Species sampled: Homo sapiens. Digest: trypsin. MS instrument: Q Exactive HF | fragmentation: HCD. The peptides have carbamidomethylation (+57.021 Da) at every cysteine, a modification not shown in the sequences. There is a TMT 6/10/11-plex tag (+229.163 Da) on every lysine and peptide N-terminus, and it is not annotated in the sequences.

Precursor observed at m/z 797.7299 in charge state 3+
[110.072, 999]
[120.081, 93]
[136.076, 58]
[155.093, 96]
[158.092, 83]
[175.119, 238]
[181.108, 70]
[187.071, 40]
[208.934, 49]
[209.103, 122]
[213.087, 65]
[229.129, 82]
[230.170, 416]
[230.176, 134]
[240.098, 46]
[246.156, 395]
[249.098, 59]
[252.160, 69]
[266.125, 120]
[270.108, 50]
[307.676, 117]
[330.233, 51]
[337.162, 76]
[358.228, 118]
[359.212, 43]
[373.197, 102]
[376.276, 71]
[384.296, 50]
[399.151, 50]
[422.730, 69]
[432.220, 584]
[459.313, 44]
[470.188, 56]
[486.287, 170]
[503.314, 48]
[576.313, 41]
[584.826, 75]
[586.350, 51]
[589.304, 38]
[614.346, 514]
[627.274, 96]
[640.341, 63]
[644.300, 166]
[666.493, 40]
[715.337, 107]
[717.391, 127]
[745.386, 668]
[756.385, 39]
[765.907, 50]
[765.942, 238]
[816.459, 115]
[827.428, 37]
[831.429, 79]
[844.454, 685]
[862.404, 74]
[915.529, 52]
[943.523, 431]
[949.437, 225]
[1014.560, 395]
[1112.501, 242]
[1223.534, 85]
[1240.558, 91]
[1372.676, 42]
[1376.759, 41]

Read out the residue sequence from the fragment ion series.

The precursor appears at m/z 797.7299 with charge 3+; its neutral mass is 2390.168 Da.

y series, reading in from the C-terminus, initial value water plus a proton (19.018):
y1 175.119: +156.101 = R
y2 246.156: +71.037 = A
y ion 432.220: +186.064 = maybe W, or A + D, or E + G; order not shown
y ion 644.300: +212.080 = maybe D + P; order not shown
y ion 715.337: +71.037 = A
y ion 862.404: +147.067 = F
y ion 949.437: +87.033 = S
y ion 1112.501: +163.064 = Y
y ion 1240.558: +128.057 = Q
From the final y ion to the whole peptide (MH+): 1150.62 = a gap, left open

b series, N-terminal end first, starting from the mass of a proton (1.007):
b1 358.228: +357.221 = Q with the terminal +229.16
b2 486.287: +128.059 = Q
b3 614.346: +128.059 = Q
b4 745.386: +131.040 = M
b5 844.454: +99.068 = V
b6 943.523: +99.069 = V
b7 1014.560: +71.037 = A

Across the two ladders, b 1014.560 to the complement of y 1240.558: 137.06 = H

Reading, N- to C-terminus: QQQMVVAHQYSFA(212.080 Da)(186.064 Da)AR (unresolved stretches are given as masses).

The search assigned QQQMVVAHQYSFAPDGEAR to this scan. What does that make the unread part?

212.080: PD, 212.080 by calculation
186.064: GE, 186.064 by calculation
The peptide's calculated mass is 2390.164 Da.

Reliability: 99%
Explained peaks: y(1) (175.12), y(2) (246.16), y(4) (432.22), y(6) (644.30), y(7) (715.34), y(8) (862.40), y(9) (949.44), y(10) (1112.50), y(11) (1240.56), b(1) (358.23), b(2) (486.29), b(3) (614.35), b(4) (745.39), b(5) (844.45), b(6) (943.52), b(7) (1014.56), b(8)++ (576.31), b(9)++ (640.34), y(1)-NH3 (158.09), y(2)-NH3 (229.13), y(6)-NH3 (627.27), y(11)-NH3 (1223.53), b(5)-NH3 (827.43), b(11)-H2O++ (756.39), a(1) (330.23), a(3) (586.35), a(4) (717.39), a(5) (816.46), a(6) (915.53), AH-CO internal (181.11), GE internal (187.07), AH internal (209.10), PD internal (213.09), HQ internal (266.13), PDG internal (270.11), AHQ internal (337.16), PDGE internal (399.15), PDGEA internal (470.19), immonium H (110.07), immonium F (120.08), immonium Y (136.08), tag ion (230.17)